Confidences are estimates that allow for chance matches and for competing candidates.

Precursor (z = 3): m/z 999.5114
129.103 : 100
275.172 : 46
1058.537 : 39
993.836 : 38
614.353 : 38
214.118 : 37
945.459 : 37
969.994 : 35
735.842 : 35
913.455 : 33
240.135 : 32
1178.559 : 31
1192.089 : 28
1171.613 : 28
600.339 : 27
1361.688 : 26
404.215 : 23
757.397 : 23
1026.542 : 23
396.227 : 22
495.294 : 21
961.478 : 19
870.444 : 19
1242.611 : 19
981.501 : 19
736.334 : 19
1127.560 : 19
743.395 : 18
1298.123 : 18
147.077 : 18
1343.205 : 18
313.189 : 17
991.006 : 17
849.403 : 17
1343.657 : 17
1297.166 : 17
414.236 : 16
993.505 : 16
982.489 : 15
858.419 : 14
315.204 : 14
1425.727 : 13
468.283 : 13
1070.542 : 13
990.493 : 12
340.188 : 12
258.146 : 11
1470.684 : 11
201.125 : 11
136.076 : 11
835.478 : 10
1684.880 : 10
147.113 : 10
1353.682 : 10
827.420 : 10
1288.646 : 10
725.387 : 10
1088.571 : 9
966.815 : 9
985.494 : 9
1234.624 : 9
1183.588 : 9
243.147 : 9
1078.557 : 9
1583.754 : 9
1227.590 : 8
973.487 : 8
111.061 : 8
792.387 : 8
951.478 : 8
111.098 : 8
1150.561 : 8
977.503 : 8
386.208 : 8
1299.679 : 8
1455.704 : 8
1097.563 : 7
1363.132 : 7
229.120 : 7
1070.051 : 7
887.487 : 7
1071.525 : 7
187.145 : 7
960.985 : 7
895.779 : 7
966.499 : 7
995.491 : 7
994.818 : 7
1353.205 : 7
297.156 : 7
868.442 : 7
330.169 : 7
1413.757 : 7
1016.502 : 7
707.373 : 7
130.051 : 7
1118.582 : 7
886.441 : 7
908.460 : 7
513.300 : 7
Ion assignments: 130.051 (y1-NH3+), 147.077 (y1+), 201.125 (int. VT), 214.118 (b2+), 229.120 (int. DI), 243.147 (int. NK), 258.146 (y2-NH3+), 275.172 (y2+), 313.189 (b3+), 340.188 (int. EPI), 386.208 (y3-H2O+), 396.227 (b4-H2O+), 404.215 (y3+), 414.236 (b4+), 468.283 (int. PIEK), 495.294 (b5-H2O+), 513.300 (b5+), 614.353 (y5+), 707.373 (y12++), 725.387 (y6-H2O+), 735.842 (b13++), 743.395 (y6+), 792.387 (b14++), 835.478 (b8+), 849.403 (b15++), 858.419 (y7+), 913.455 (b16++), 945.459 (y8+), 960.985 (b17-H2O++), 961.478 (b17-NH3++), 969.994 (b17++), 993.505 (p-H2O+++), 993.836 (p-NH3+++), 1026.542 (b18++), 1058.537 (y9+), 1070.051 (b19++), 1097.563 (b10+), 1127.560 (b20++), 1171.613 (y10+), 1178.559 (y20++), 1183.588 (b21-NH3++), 1192.089 (b21++), 1242.611 (y21++), 1288.646 (b23-NH3++), 1297.166 (b23++), 1361.688 (b24++), 1413.757 (y12+), 1425.727 (b25++), 1470.684 (b13+), 1583.754 (b14+)
Best match: VNVTVKGHMMEEDINKILSDEPIEKQ
Probability correct: 99%
Other contenders: nothing close
Chemical formula: C128H214N34O44S2; Matched intensity: 59%; Backbone bonds with an ion: 19 of 25; Protein match: MIP18 family-like domain-containing protein (MMP1615, Q6LWU1); Species: Methanococcus maripaludis; Residues the ladder does not order: V1-N2, G7-H8, E11-D13, P22-I23

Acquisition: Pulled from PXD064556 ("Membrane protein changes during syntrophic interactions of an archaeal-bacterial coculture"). The study's record names Nitratidesulfovibrio vulgaris str. Hildenborough and Methanococcus maripaludis S2. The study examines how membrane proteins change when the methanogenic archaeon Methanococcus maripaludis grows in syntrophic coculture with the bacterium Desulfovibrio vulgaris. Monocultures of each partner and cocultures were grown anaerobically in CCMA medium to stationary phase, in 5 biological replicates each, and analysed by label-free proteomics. Sample conditions: treatment: monoculture; material: whole cells; medium: CCMA medium, anaerobic, 37 °C; time: stationary phase. Protein cleavage by trypsin. Spectra were recorded on Orbitrap Exploris 480 using HCD fragmentation.